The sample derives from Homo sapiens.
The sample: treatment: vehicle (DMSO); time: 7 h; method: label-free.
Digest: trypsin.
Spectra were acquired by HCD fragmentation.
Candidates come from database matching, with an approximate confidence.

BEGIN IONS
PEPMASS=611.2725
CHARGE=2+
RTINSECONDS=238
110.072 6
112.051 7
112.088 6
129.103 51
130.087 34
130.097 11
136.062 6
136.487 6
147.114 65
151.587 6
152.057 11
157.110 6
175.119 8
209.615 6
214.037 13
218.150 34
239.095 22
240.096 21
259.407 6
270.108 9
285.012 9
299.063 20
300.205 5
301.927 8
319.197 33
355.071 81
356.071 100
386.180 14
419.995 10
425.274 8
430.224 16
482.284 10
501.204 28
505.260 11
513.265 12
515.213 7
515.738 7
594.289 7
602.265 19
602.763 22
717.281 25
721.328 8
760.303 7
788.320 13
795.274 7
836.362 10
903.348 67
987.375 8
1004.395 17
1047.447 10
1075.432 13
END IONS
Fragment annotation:
112.088 Imm-R-NH3
129.103 y1-H2O
130.087 y1-NH3
147.114 y1
218.150 y2
319.197 y3
386.180 b3
501.204 b4
505.260 y5
602.265 precursor-H2O(2+)
602.763 precursor-NH3(2+)
717.281 b6
721.328 y7
788.320 b7
836.362 y8
903.348 b8
987.375 b9-NH3
1004.395 b9
1075.432 b10
Best match: RNDDSEADTAK 99%
Formula: C46H76N16O23; Theoretical neutral mass: 1220.5269 Da; Error: +2.9 ppm; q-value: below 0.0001; Precursor neutral mass: 1220.530 Da